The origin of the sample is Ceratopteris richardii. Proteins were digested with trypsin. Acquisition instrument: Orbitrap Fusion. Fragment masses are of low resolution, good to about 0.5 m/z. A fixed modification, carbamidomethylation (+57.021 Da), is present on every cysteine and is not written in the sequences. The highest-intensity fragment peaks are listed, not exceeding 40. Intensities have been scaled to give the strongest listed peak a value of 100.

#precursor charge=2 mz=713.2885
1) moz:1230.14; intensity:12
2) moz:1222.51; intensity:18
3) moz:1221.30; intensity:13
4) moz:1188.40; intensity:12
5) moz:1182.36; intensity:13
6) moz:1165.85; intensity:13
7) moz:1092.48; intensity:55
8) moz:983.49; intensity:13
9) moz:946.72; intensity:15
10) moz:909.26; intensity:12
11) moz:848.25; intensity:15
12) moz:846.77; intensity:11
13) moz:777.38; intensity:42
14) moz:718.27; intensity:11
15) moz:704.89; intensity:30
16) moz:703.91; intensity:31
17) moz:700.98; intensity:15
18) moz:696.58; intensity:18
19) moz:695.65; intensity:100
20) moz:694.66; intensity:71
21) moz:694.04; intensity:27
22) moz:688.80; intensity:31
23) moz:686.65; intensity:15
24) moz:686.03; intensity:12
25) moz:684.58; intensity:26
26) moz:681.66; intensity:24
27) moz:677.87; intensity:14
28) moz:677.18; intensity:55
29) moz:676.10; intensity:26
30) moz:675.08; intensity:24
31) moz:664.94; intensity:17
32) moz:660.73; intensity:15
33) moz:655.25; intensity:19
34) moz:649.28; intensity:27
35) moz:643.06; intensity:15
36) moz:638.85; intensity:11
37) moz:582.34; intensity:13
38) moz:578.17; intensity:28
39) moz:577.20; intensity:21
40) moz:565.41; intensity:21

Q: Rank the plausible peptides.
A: GM(ox)EDEASIDDEAK (confidence 99%)

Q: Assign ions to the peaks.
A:
- 577.20: y5
- 578.17: b5
- 649.28: b6
- 703.91: parent-H2O++
- 718.27: b7-H2O
- 777.38: y7
- 1092.48: y10

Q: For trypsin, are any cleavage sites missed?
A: There are none.

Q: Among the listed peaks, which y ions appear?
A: y5, y7 and y10.